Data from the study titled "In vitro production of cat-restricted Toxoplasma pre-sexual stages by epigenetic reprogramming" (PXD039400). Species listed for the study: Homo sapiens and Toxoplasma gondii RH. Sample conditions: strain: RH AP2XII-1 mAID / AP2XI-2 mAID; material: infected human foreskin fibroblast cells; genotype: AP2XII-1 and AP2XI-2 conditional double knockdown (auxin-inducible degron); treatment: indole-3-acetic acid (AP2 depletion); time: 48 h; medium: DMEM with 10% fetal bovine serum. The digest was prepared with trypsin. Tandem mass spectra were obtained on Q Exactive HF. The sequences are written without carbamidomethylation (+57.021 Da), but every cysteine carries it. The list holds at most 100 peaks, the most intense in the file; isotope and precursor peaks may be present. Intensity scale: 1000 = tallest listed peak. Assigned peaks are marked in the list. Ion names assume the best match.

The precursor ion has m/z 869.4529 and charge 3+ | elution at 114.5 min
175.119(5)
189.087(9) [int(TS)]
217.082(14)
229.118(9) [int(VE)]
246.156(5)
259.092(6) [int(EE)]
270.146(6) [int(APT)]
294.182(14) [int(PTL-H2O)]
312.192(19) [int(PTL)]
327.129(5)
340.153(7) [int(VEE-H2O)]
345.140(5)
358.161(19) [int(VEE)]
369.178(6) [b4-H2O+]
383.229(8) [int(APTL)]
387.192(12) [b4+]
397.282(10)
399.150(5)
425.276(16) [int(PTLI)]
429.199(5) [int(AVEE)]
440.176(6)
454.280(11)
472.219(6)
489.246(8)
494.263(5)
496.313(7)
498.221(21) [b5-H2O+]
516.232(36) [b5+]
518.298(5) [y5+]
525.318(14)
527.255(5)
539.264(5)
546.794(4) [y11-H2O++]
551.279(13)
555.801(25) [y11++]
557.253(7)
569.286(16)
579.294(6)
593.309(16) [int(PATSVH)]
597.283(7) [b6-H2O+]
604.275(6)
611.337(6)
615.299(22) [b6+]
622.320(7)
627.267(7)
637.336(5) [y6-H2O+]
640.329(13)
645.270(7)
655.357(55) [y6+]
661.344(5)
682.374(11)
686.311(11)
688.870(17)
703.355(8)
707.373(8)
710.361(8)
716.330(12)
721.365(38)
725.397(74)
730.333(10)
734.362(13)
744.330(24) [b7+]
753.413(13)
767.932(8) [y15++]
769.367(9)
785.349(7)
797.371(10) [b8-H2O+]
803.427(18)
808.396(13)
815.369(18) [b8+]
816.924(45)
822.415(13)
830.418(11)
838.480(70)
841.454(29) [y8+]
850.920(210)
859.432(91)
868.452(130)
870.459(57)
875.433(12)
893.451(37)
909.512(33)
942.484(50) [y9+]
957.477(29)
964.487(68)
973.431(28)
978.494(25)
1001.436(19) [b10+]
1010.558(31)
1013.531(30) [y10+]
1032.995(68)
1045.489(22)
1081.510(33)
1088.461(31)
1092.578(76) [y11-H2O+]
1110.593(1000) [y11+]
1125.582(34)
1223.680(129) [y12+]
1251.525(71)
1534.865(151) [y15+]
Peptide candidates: {"SAVEEVEAGEAPTLIPATSVHQTAAK": 0.99}
Calculated mass: 2605.3235 Da; Protein: peptidylprolyl isomerase (BN1205_033240, B9QGZ2); Location: 144-169; Residues the ladder does not order: S1-E4, G9-E10, P12-L14, S19-V20, Q22-K26